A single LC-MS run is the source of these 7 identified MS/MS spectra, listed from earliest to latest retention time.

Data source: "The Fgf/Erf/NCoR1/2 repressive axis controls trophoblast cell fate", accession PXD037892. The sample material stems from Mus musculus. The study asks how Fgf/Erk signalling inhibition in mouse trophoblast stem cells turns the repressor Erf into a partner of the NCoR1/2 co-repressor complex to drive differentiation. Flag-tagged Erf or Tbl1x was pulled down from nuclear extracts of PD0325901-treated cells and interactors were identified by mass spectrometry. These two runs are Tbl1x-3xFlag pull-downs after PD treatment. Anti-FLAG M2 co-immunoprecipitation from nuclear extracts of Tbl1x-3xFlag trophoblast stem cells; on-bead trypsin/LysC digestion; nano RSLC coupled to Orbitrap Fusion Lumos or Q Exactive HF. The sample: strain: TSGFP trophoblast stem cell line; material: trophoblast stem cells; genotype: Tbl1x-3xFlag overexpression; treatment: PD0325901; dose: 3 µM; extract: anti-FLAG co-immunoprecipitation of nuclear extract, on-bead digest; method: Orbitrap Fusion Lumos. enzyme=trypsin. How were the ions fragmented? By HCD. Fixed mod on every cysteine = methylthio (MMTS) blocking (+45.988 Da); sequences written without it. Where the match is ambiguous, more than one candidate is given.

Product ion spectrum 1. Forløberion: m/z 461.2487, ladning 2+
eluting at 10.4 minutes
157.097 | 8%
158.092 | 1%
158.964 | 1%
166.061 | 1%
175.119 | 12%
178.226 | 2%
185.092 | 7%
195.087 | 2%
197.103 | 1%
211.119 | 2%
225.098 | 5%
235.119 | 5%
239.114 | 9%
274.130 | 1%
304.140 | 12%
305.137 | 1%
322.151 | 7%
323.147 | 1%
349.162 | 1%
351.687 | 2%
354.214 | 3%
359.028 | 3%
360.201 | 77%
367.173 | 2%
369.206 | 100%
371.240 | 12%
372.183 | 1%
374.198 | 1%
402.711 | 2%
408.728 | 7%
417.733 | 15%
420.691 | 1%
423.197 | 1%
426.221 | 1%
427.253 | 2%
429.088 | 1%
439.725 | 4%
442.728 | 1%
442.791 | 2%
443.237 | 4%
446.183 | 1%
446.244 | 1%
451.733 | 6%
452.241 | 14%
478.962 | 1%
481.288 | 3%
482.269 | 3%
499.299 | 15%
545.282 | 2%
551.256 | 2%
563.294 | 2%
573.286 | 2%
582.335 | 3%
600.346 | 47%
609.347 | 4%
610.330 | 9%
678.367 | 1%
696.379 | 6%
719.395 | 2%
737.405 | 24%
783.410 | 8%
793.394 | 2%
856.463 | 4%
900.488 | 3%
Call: SPHTQPVR
How sure: near certain
Lower-ranked matches: nothing close
Calculated monoisotopic mass: 920.4828 Da
Backbone bonds with an ion: 6 of 7
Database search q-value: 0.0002
Stretches of unproven order: P6-V7
What each peak is:
- 157.097: a2
- 158.092: y1-NH3
- 175.119: y1
- 185.092: b2
- 211.119: int HT-CO
- 235.119: int PH
- 239.114: int HT
- 304.140: b3-H2O
- 322.151: b3
- 349.162: int HTQ-H2O
- 354.214: y3-NH3
- 360.201: y6-H2O 2+
- 367.173: int HTQ
- 369.206: y6 2+
- 371.240: y3
- 408.728: y7-H2O 2+
- 417.733: y7 2+
- 423.197: b4
- 452.241: p-H2O 2+
- 481.288: y4-H2O
- 482.269: y4-NH3
- 499.299: y4
- 551.256: b5
- 582.335: y5-H2O
- 600.346: y5
- 719.395: y6-H2O
- 737.405: y6

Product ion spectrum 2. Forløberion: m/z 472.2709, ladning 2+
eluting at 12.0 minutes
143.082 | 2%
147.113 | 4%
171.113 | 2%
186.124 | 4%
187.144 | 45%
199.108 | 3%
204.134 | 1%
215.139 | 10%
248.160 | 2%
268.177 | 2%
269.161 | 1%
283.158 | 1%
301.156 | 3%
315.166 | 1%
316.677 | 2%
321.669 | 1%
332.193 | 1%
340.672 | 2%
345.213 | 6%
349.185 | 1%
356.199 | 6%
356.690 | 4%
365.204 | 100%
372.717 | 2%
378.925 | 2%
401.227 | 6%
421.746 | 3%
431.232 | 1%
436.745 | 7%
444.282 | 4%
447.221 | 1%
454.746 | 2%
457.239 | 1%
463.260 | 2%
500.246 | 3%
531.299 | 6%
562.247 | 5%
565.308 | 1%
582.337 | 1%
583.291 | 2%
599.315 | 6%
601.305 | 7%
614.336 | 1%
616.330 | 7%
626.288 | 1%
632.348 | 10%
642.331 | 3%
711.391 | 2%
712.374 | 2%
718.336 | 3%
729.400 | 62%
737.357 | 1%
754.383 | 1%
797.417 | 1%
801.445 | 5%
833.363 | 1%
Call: TLPTNNRK
How sure: near certain
Lower-ranked matches: nothing close
Calculated monoisotopic mass: 942.5247 Da
Backbone bonds with an ion: 5 of 7
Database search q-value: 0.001
Stretches of unproven order: N5-R7
What each peak is:
- 147.113: y1
- 171.113: int PT-CO
- 187.144: a2
- 199.108: int PT
- 215.139: b2
- 316.677: y5 2+
- 356.199: y6-H2O 2+
- 356.690: y6-NH3 2+
- 365.204: y6 2+
- 421.746: y7 2+
- 463.260: p-H2O 2+
- 531.299: y4
- 583.291: int PTNNR
- 614.336: y5-H2O
- 632.348: y5
- 711.391: y6-H2O
- 712.374: y6-NH3
- 729.400: y6
Probable second peptide in the scan: AAGKGDVPTK [z=2] - b2 143.082, y2 248.160, y3 345.213, y4 444.282, b6 500.246, b7 599.315, y6 616.330, b9 797.417, y8 801.445

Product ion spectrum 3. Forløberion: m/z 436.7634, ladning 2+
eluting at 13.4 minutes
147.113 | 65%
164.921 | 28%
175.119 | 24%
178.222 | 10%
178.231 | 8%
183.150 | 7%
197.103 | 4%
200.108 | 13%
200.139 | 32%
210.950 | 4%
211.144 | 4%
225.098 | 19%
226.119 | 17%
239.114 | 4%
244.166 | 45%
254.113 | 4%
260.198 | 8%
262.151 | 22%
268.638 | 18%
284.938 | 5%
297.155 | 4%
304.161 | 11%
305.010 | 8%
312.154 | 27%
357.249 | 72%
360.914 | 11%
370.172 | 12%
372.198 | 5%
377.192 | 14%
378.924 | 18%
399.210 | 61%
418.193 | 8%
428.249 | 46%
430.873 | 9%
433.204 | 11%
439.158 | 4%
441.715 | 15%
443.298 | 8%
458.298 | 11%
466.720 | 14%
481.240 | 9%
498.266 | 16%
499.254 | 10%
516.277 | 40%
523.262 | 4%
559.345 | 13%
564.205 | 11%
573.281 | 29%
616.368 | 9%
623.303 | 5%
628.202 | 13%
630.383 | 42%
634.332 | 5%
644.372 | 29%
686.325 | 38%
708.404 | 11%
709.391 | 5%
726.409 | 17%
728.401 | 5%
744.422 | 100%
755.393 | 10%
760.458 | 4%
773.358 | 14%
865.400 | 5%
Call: KNATTPLK
How sure: near certain
Lower-ranked matches: nothing close
Calculated monoisotopic mass: 871.5127 Da
Backbone bonds with an ion: 7 of 7
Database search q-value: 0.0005
Stretches of unproven order: none
What each peak is:
- 147.113: y1
- 183.150: int PL-CO
- 211.144: int PL
- 226.119: b2-NH3
- 260.198: y2
- 297.155: b3-NH3
- 357.249: y3
- 428.249: p-NH3 2+
- 458.298: y4
- 498.266: b5-H2O
- 499.254: b5-NH3
- 516.277: b5
- 559.345: y5
- 630.383: y6
- 708.404: b7-H2O
- 709.391: b7-NH3
- 726.409: b7
- 744.422: y7

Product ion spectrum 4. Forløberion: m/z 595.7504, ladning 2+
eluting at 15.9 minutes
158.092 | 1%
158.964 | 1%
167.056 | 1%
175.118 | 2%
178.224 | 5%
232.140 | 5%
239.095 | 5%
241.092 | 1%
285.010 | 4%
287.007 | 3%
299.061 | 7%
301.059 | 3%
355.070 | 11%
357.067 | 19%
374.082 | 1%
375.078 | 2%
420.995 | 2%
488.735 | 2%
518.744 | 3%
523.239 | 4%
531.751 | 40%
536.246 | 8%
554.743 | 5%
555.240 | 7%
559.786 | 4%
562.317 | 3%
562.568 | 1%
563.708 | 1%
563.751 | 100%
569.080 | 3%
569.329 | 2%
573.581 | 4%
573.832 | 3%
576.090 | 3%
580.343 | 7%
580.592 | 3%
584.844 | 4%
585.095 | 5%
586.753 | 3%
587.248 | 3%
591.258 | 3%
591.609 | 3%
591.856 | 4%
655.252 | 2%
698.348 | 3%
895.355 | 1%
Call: RTYDM(+15.99)M(+15.99)EGR
How sure: very likely
Lower-ranked matches: nothing close
Calculated monoisotopic mass: 1189.4856 Da
Backbone bonds with an ion: 3 of 8
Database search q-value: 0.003
Stretches of unproven order: R1-D4, M5-E7
What each peak is:
- 158.092: y1-NH3
- 175.118: y1
- 232.140: y2
- 536.246: b4
- 563.751: p-CH4SO 2+
- 586.753: p-H2O 2+
- 587.248: p-NH3 2+
- 591.258: y5-CH4SO
- 655.252: y5
- 895.355: b7-CH4SO

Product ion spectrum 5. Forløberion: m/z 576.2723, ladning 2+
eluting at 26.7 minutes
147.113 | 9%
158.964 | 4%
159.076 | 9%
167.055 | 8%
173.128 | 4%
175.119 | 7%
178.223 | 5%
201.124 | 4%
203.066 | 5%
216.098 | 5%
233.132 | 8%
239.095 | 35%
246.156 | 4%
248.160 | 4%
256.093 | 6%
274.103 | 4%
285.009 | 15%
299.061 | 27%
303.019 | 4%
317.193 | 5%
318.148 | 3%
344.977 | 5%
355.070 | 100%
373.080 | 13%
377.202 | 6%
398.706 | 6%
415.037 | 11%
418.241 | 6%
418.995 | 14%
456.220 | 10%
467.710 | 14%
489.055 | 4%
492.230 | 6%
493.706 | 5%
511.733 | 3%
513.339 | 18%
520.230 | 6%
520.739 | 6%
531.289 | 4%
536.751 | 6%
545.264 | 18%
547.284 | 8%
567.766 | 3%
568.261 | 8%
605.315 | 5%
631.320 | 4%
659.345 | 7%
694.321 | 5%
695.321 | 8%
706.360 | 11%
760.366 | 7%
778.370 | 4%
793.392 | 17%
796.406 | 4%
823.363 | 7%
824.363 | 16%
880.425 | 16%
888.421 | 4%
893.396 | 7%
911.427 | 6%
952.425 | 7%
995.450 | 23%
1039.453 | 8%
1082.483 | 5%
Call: LSQEM(+15.99)ETAAR
How sure: very likely
Lower-ranked matches: nothing close
Calculated monoisotopic mass: 1150.5288 Da
Backbone bonds with an ion: 8 of 9
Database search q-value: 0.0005
Stretches of unproven order: L1-S2
What each peak is:
- 173.128: a2
- 175.119: y1
- 201.124: b2
- 246.156: y2
- 317.193: y3
- 418.241: y4
- 547.284: y5
- 694.321: y6
- 823.363: y7

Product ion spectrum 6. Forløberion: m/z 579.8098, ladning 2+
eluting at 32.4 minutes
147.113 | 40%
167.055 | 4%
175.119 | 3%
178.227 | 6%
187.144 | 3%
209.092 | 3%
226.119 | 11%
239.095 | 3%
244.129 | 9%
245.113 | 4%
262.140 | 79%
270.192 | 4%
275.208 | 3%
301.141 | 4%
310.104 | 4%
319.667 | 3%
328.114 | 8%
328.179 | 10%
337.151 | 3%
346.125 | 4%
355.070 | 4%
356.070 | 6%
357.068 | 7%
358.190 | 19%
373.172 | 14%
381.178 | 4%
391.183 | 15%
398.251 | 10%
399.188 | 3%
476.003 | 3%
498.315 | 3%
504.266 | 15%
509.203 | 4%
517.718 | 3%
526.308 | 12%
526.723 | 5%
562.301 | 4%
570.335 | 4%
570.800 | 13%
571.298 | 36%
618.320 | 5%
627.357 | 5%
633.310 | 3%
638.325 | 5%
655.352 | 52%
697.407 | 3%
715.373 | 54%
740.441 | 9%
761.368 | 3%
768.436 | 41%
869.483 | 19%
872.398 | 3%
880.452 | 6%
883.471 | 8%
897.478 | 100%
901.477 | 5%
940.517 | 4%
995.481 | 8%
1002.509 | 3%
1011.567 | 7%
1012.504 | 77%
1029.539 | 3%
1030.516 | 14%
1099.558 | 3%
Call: RLQQELEDK
How sure: near certain
Lower-ranked matches: nothing close
Calculated monoisotopic mass: 1157.6041 Da
Backbone bonds with an ion: 8 of 8
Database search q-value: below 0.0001
Stretches of unproven order: none
What each peak is:
- 147.113: y1
- 244.129: y2-H2O
- 245.113: y2-NH3
- 262.140: y2
- 270.192: b2
- 319.667: b5-NH3 2+
- 328.179: b5 2+
- 373.172: y3-H2O
- 391.183: y3
- 398.251: b3
- 498.315: a4
- 504.266: y4
- 526.308: b4
- 570.800: p-H2O 2+
- 571.298: p-NH3 2+
- 627.357: a5
- 633.310: y5
- 638.325: b5-NH3
- 655.352: b5
- 740.441: a6
- 761.368: y6
- 768.436: b6
- 869.483: a7
- 872.398: y7-NH3
- 880.452: b7-NH3
- 897.478: b7
- 995.481: b8-NH3
- 1002.509: y8
- 1012.504: b8
Probable second peptide in the scan: EESVPPSSTAR [z=2] - y1 175.119, b3 346.125, y6 618.320, y7 715.373, y9 901.477, y10 1030.516

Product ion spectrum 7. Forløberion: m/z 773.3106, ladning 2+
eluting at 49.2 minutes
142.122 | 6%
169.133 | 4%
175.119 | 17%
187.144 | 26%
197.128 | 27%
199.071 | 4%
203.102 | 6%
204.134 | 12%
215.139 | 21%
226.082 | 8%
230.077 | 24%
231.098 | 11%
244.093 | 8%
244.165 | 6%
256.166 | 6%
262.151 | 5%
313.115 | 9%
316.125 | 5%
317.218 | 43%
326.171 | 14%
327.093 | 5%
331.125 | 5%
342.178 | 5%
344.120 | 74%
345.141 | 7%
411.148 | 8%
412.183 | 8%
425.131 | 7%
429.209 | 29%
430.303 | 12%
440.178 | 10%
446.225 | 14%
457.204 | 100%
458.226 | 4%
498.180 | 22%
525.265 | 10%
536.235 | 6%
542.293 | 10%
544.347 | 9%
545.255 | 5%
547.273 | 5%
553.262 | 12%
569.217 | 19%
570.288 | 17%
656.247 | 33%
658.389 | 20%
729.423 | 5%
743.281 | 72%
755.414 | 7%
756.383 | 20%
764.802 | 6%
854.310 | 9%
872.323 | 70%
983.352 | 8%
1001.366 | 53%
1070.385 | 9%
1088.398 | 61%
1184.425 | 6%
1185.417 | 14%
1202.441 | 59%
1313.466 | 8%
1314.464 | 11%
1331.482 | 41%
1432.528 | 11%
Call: LTENSEESSASCSR
How sure: near certain
Lower-ranked matches: nothing close
Calculated monoisotopic mass: 1544.6083 Da
Backbone bonds with an ion: 13 of 13
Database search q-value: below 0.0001
Stretches of unproven order: none
What each peak is:
- 175.119: y1
- 187.144: a2
- 197.128: b2-H2O
- 203.102: int TE-CO
- 215.139: b2
- 226.082: int EN-H2O
- 231.098: int TE
- 244.093: int EN
- 262.151: y2
- 313.115: int ENS-H2O
- 326.171: b3-H2O
- 331.125: int ENS
- 345.141: int TEN
- 411.148: y3
- 458.226: b4
- 498.180: y4
- 545.255: b5
- 569.217: y5
- 656.247: y6
- 743.281: y7
- 764.802: p-NH3 2+
- 854.310: y8-H2O
- 872.323: y8
- 983.352: y9-H2O
- 1001.366: y9
- 1070.385: y10-H2O
- 1088.398: y10
- 1184.425: y11-H2O
- 1185.417: y11-NH3
- 1202.441: y11
- 1313.466: y12-H2O
- 1314.464: y12-NH3
- 1331.482: y12
- 1432.528: y13